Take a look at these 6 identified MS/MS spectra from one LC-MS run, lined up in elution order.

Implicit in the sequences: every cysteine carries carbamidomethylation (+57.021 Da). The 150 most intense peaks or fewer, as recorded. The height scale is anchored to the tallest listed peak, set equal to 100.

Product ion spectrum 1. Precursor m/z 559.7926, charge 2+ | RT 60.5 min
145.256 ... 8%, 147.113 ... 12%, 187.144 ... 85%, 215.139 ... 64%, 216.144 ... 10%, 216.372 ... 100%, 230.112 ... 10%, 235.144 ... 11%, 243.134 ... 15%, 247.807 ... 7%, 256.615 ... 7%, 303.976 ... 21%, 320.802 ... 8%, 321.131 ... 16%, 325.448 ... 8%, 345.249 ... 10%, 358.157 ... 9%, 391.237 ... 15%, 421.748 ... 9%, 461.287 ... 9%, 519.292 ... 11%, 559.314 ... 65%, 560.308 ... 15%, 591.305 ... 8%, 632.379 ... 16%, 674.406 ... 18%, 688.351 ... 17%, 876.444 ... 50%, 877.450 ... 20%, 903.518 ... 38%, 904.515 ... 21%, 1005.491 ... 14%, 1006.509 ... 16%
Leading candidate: LEDEIQMLK
Match confidence: very high
Other candidates: none found
Calculated monoisotopic mass: 1117.5689 Da
Precursor mass error: +1.6 ppm
Share of listed intensity explained: 32%
Backbone bonds with an ion: 7 of 8
Order not shown by the fragments: M7-L8
Peak annotations: 147.11 = y1, 391.24 = y3, 519.29 = y4, 632.38 = y5, 876.44 = y7, 1005.49 = y8, 243.13 = b2, 358.16 = b3, 215.14 = a2, 216.14 = a2+i, 877.45 = y7+i

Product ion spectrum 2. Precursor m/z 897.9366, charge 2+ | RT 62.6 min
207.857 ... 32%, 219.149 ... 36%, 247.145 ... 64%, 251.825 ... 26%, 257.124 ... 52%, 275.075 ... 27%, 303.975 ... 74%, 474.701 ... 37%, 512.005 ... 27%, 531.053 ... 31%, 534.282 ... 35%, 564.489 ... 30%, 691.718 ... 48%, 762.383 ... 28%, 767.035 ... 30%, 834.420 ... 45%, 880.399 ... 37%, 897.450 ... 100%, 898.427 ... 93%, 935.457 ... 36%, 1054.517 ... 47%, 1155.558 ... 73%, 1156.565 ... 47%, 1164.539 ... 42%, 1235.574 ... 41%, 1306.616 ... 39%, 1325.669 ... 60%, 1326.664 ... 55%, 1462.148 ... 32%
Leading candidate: VFLEAADNSQWSAQTK
Match confidence: high
Other candidates: none found
Calculated monoisotopic mass: 1793.8584 Da
Precursor mass error: +0.1 ppm
Share of listed intensity explained: 22%
Backbone bonds with an ion: 6 of 15
Protein's organism: Danio rerio
Order not shown by the fragments: V1-F2, L3-E4, D7-N8, S9-W11, S12-K16
Peak annotations: 534.28 = y5, 935.46 = y8, 1164.54 = y10, 1235.57 = y11, 1306.62 = y12, 247.15 = b2, 219.15 = a2

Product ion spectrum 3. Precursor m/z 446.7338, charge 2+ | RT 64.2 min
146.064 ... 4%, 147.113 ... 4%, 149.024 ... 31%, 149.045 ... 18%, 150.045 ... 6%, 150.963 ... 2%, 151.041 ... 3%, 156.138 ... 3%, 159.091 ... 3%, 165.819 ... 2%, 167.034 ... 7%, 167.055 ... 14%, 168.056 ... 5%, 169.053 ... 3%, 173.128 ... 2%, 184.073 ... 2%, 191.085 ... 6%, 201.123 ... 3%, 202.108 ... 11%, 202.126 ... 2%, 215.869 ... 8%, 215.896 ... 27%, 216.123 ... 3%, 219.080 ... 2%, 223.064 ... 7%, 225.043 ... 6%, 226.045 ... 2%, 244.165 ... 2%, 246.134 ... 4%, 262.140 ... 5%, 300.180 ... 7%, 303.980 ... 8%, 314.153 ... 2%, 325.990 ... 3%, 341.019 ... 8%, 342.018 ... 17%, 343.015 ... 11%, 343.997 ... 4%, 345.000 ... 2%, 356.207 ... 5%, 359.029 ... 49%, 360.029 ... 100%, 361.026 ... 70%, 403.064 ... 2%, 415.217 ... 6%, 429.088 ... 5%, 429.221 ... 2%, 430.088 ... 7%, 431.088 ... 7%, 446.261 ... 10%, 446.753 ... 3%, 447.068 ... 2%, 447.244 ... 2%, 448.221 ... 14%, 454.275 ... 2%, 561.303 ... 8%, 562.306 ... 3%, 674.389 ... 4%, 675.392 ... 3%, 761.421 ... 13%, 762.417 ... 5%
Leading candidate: MSIIWDK
Match confidence: high
Other candidates: none found
Calculated monoisotopic mass: 891.4524 Da
Precursor mass error: +0.7 ppm
Share of listed intensity explained: 9%
Backbone bonds with an ion: 5 of 6
Order not shown by the fragments: I4-W5
Peak annotations: 147.11 = y1, 262.14 = y2, 561.30 = y4, 674.39 = y5, 761.42 = y6, 219.08 = b2, 314.15 = b3-H2O, 191.09 = a2, 159.09 = Imm-W, 562.31 = y4+i, 675.39 = y5+i

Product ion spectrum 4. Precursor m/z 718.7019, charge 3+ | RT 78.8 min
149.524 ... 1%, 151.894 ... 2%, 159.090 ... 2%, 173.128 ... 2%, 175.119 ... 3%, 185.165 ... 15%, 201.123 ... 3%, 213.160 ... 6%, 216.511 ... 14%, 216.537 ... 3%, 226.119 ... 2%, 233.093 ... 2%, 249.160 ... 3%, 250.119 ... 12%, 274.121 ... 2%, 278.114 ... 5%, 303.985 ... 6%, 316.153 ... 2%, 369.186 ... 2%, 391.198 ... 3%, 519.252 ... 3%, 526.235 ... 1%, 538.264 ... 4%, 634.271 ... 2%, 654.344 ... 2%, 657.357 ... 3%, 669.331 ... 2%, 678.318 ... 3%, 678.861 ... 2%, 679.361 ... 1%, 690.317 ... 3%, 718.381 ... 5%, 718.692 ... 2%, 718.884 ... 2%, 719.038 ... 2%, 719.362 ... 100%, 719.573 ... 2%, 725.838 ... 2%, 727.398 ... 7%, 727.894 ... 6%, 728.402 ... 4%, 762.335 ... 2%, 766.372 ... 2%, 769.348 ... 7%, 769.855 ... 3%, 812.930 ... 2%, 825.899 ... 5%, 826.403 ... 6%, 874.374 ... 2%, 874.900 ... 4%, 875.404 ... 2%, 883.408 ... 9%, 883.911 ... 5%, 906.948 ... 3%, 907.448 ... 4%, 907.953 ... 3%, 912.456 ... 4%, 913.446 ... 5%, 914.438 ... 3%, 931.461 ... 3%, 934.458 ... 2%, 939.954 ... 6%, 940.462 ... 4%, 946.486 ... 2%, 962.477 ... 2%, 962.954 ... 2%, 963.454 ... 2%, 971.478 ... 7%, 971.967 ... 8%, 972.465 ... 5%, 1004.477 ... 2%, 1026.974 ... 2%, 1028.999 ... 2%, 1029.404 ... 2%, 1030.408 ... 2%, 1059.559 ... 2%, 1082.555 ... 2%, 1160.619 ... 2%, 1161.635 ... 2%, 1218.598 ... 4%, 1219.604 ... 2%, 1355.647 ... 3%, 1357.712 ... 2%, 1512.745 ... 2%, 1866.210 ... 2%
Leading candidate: VLEGMAVVHTIELQDTNER
Match confidence: very high
Other candidates: none found
Calculated monoisotopic mass: 2153.0787 Da
Precursor mass error: +2.4 ppm
Share of listed intensity explained: 18%
Backbone bonds with an ion: 10 of 18
Protein's organism: Danio rerio
Order not shown by the fragments: V1-L2, G4-M5, A6-V8, T10-I11, E12-L13, T16-E18
Peak annotations: 175.12 = y1, 519.25 = y4, 634.27 = y5, 762.34 = y6, 1004.48 = y8, 1218.60 = y10, 1355.65 = y11, 678.32 = y11^2, 812.93 = y14^2, 906.95 = y16^2, 971.48 = y17^2, 213.16 = b2, 669.33 = y11-H2O^2, 962.48 = y17-H2O^2, 962.95 = y17-NH3^2, 185.17 = a2, 907.45 = y16^2+i, 907.95 = y16^2+2i, 963.45 = y17-NH3^2+i, 1219.60 = y10+i
Apparently also in the isolation window: NYLDLSATNNHFIDEYAR, charge 3, m/z 719.34; its peaks: 278.11 = b2, 391.20 = b3, 538.26 = y4, 766.37 = y6, 913.45 = y7

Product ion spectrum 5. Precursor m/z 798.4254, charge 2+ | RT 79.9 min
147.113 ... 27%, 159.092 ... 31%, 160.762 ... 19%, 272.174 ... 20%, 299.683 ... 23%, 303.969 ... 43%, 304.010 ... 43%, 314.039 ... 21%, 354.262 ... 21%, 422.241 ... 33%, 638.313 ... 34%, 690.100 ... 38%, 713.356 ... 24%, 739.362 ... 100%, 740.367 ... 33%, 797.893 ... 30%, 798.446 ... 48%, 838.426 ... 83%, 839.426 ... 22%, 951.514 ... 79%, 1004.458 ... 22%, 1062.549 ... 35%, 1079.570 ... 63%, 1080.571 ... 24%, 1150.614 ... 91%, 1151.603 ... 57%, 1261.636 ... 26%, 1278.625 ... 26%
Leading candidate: FGIQAQLVTTDFQK
Match confidence: very high
Other candidates: none found
Calculated monoisotopic mass: 1594.8355 Da
Precursor mass error: +0.5 ppm
Share of listed intensity explained: 58%
Backbone bonds with an ion: 8 of 13
Protein's organism: Danio rerio
Order not shown by the fragments: F1-Q4, T10-D11, F12-Q13
Peak annotations: 147.11 = y1, 422.24 = y3, 638.31 = y5, 739.36 = y6, 838.43 = y7, 951.51 = y8, 1079.57 = y9, 1150.61 = y10, 1062.55 = y9-NH3, 1261.64 = y11-NH3, 740.37 = y6+i, 839.43 = y7+i, 1080.57 = y9+i

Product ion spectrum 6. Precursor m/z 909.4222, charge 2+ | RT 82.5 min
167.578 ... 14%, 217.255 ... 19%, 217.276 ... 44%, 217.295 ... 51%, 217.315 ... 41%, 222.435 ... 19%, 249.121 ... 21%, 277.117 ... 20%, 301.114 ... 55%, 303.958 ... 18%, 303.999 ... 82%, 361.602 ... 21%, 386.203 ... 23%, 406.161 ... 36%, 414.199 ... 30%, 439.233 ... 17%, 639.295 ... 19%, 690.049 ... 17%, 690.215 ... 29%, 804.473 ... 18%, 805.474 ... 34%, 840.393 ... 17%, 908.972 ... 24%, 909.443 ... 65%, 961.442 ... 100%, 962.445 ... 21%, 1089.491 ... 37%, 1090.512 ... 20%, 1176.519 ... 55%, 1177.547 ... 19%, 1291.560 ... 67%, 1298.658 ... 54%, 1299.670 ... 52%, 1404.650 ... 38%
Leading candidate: GENLLDSGAPFYDTYR
Match confidence: high
Other candidates: none found
Calculated monoisotopic mass: 1816.8268 Da
Precursor mass error: +1.7 ppm
Share of listed intensity explained: 37%
Backbone bonds with an ion: 7 of 15
Protein's organism: Danio rerio
Order not shown by the fragments: G1-N3, G8-A9, P10-D13, T14-R16
Peak annotations: 439.23 = y3, 961.44 = y7, 1089.49 = y9, 1176.52 = y10, 1291.56 = y11, 1404.65 = y12, 301.11 = b3, 414.20 = b4, 386.20 = a4, 962.45 = y7+i

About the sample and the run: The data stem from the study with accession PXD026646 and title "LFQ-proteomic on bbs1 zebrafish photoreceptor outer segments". This sample is of Danio rerio origin. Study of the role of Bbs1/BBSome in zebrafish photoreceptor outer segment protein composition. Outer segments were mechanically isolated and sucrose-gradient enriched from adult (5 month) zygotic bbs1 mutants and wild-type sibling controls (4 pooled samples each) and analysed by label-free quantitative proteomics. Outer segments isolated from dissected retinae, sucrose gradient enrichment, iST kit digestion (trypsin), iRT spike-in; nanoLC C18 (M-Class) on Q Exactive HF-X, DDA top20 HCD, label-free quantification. The enzyme used for digestion was trypsin. Fragmented using HCD.